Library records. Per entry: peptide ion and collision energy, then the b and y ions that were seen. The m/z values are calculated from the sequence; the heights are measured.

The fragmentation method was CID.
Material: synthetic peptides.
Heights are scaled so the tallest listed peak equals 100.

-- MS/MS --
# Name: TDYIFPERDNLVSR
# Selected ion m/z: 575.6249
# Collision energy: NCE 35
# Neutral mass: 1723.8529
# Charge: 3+
n,mz,norm. int. %,label
1,217.0819,9,b2
2,361.2194,3,y3
3,380.1452,16,b3
4,430.2408,1,y7²⁺
5,493.2293,13,b4
6,494.7621,4,y8²⁺
7,543.2885,32,y9²⁺
8,616.8228,62,y10²⁺
9,640.2977,8,b5
10,673.3647,47,y11²⁺
11,682.8277,3,b11²⁺
12,754.8964,100,y12²⁺
13,812.4099,4,y13²⁺

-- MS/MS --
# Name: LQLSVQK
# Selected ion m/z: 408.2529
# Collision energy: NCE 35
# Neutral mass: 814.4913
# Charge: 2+
n,mz,norm. int. %,label
1,147.1128,2,y1
2,242.1499,41,b2
3,275.1714,2,y2
4,351.7109,6,y6²⁺
5,355.2340,7,b3
6,374.2398,2,y3
7,442.2660,4,b4
8,461.2718,18,y4
9,541.3344,12,b5
10,574.3559,100,y5
11,669.3930,2,b6
12,702.4145,6,y6

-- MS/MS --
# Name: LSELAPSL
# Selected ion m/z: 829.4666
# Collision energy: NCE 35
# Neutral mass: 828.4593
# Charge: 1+
n,mz,norm. int. %,label
1,316.1867,48,y3
2,330.1660,16,b3
3,387.2238,12,y4
4,443.2500,3,b4
5,500.3079,4,y5
6,514.2871,100,b5
7,611.3399,5,b6
8,629.3505,2,y6
9,698.3719,19,b7
10,716.3825,5,y7

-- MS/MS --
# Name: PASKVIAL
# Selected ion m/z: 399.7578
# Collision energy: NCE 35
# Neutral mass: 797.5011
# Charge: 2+
n,mz,norm. int. %,label
1,132.1019,20,y1
2,169.0972,28,b2
3,203.1390,37,y2
4,256.1292,4,b3
5,298.6920,12,b6²⁺
6,316.2231,5,y3
7,334.2105,66,b7²⁺
8,384.2242,9,b4
9,483.2926,14,b5
10,543.3865,4,y5
11,596.3766,50,b6
12,630.4185,100,y6
13,667.4138,50,b7
14,701.4556,42,y7

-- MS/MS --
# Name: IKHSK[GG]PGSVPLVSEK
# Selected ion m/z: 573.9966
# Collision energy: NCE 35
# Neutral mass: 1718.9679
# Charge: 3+
n,mz,norm. int. %,label
1,242.1863,10,b2
2,336.7000,28,y6²⁺
3,354.7112,15,b5²⁺
4,363.1874,4,y3
5,379.2452,3,b3
6,386.2342,3,y7²⁺
7,403.2376,6,b6²⁺
8,431.7483,3,b7²⁺
9,462.2558,6,y4
10,466.2773,8,b4
11,475.2643,7,b8²⁺
12,506.7873,100,y10²⁺
13,524.7985,72,b9²⁺
14,627.8563,8,y11²⁺
15,629.8669,2,b11²⁺
16,671.3723,5,y12²⁺
17,672.3926,82,y6
18,679.4012,6,b12²⁺
19,708.4152,35,b5
20,722.9172,4,b13²⁺
21,739.9017,43,y13²⁺
22,771.4611,6,y7
23,787.4385,5,b14²⁺
24,803.9492,7,y14²⁺
25,805.4679,3,b6
26,858.4931,4,y8
27,862.4894,2,b7
28,915.5146,6,y9
29,1012.5673,21,y10
30,1048.5898,6,b9

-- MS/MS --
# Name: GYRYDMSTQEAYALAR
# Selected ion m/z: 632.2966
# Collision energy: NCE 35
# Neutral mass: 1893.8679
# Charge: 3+
n,mz,norm. int. %,label
1,215.6423,4,y4²⁺
2,246.1561,15,y2
3,270.6319,4,b4²⁺
4,297.1739,2,y5²⁺
5,332.6925,2,y6²⁺
6,359.2401,16,y3
7,377.1932,6,b3
8,393.6656,4,b6²⁺
9,397.2138,5,y7²⁺
10,430.2773,26,y4
11,437.1816,2,b7²⁺
12,461.2431,11,y8²⁺
13,487.7055,11,b8²⁺
14,511.7669,30,y9²⁺
15,540.2565,22,b4
16,551.7347,29,b9²⁺
17,555.2829,15,y10²⁺
18,593.3406,70,y5
19,616.2560,99,b10²⁺
20,620.8032,100,y11²⁺
21,651.7746,31,b11²⁺
22,655.2834,9,b5
23,664.3777,39,y6
24,678.3167,5,y12²⁺
25,733.3063,30,b12²⁺
26,759.8483,15,y13²⁺
27,768.8248,29,b13²⁺
28,786.3239,14,b6
29,793.4203,30,y7
30,825.3669,29,b14²⁺
31,837.8989,9,y14²⁺
32,860.8854,20,b15²⁺
33,873.3560,15,b7
34,919.4305,5,y15²⁺
35,921.4789,10,y8
36,974.4036,10,b8
37,1022.5266,12,y9
38,1102.4623,2,b9

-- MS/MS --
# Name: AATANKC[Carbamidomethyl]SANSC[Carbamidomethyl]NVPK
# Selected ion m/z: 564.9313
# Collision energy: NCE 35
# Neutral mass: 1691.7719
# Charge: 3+
n,mz,norm. int. %,label
1,244.1656,34,y2
2,343.2340,3,y3
3,352.6734,3,y6²⁺
4,402.6871,2,b8²⁺
5,409.6949,14,y7²⁺
6,429.2092,25,b5
7,438.2056,8,b9²⁺
8,445.2134,5,y8²⁺
9,457.2769,3,y4
10,488.7295,3,y9²⁺
11,495.2271,9,b10²⁺
12,538.7431,16,b11²⁺
13,557.3042,5,b6
14,617.3076,11,y5
15,618.7584,3,b12²⁺
16,632.7923,6,y11²⁺
17,675.7799,5,b13²⁺
18,689.8137,34,y12²⁺
19,704.3396,20,y6
20,717.3348,16,b7
21,725.3323,100,y13²⁺
22,773.8405,5,b15²⁺
23,775.8561,59,y14²⁺
24,804.3669,3,b8
25,811.3747,2,y15²⁺
26,818.3825,33,y7
27,875.4040,5,b9

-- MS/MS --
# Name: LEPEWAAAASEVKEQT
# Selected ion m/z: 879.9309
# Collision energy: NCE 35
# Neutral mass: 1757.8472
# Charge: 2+
n,mz,norm. int. %,label
1,377.1667,2,y3
2,469.2293,1,b4
3,505.2617,14,y4
4,604.3301,8,y5
5,655.3086,5,b5
6,726.3457,10,b6
7,733.3727,7,y6
8,756.3724,7,b14²⁺
9,758.8676,100,y14²⁺
10,797.3828,10,b7
11,820.4047,60,y7
12,823.3889,2,y15²⁺
13,868.4199,7,b8
14,891.4418,11,y8
15,939.4570,20,b9
16,962.4789,11,y9
17,1026.4891,6,b10
18,1033.5160,12,y10
19,1104.5531,9,y11
20,1155.5317,5,b11
21,1254.6001,18,b12
22,1290.6324,4,y12
23,1382.6951,6,b13
24,1511.7377,9,b14
25,1516.7278,5,y14

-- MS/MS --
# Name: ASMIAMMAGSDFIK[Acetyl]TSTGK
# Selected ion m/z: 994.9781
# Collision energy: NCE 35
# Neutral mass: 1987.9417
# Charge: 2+
n,mz,norm. int. %,label
1,305.1819,2,y3
2,392.2140,13,y4
3,403.2010,2,b4
4,474.2381,4,b5
5,493.2617,22,y5
6,519.7769,1,y9²⁺
7,563.2930,2,y10²⁺
8,591.8037,1,y11²⁺
9,605.2786,8,b6
10,627.3223,2,y12²⁺
11,663.3672,42,y6
12,692.8425,1,y13²⁺
13,736.3190,12,b7
14,748.8510,8,b14²⁺
15,758.3627,2,y14²⁺
16,776.4512,13,y7
17,793.8813,3,y15²⁺
18,799.3748,2,b15²⁺
19,807.3561,27,b8
20,850.4233,4,y16²⁺
21,864.3776,18,b9
22,893.4146,2,b17²⁺
23,915.9435,6,y17²⁺
24,921.9254,7,b18²⁺
25,923.5197,14,y8
26,951.4097,15,b10
27,959.4596,4,y18²⁺
28,1038.5466,22,y9
29,1066.4366,9,b11
30,1125.5786,33,y10
31,1182.6001,100,y11
32,1213.5050,12,b12
33,1253.6372,43,y12
34,1326.5891,32,b13
35,1384.6777,23,y13
36,1496.6946,21,b14
37,1515.7181,12,y14
38,1586.7552,6,y15
39,1597.7423,15,b15
40,1684.7743,3,b16
41,1785.8220,2,b17
42,1842.8435,3,b18

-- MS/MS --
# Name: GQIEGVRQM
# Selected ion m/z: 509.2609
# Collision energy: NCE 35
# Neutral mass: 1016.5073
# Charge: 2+
n,mz,norm. int. %,label
1,150.0583,2,y1
2,186.0873,49,b2
3,267.1469,4,y4²⁺
4,278.1169,14,y2
5,295.6576,2,y5²⁺
6,299.1714,30,b3
7,416.7209,37,y7²⁺
8,428.2140,34,b4
9,434.2180,100,y3
10,434.7354,55,b8²⁺
11,480.7502,26,y8²⁺
12,485.2354,9,b5
13,533.2864,14,y4
14,584.3038,51,b6
15,590.3079,77,y5
16,719.3505,90,y6
17,740.4050,29,b7
18,832.4346,63,y7
19,868.4636,14,b8

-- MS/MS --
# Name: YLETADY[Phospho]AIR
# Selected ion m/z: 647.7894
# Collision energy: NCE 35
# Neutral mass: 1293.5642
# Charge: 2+
n,mz,norm. int. %,label
1,277.1547,40,b2
2,288.2030,8,y2
3,359.2401,8,y3
4,394.6706,5,y6²⁺
5,406.1973,23,b3
6,445.1944,1,y7²⁺
7,507.2449,15,b4
8,509.7157,17,y8²⁺
9,566.2578,10,y9²⁺
10,578.2820,16,b5
11,602.2698,18,y4
12,693.3090,7,b6
13,717.2968,65,y5
14,788.3339,56,y6
15,889.3815,100,y7
16,936.3387,3,b7
17,1007.3758,7,b8
18,1018.4241,72,y8
19,1120.4598,9,b9
20,1131.5082,2,y9

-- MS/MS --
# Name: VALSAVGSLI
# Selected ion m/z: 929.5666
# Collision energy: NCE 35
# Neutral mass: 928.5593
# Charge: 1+
n,mz,norm. int. %,label
1,371.2289,2,b4
2,442.2660,6,b5
3,488.3079,11,y5
4,541.3344,23,b6
5,559.3450,4,y6
6,598.3559,7,b7
7,646.3770,5,y7
8,685.3879,27,b8
9,759.4611,36,y8
10,798.4720,100,b9
11,830.4982,2,y9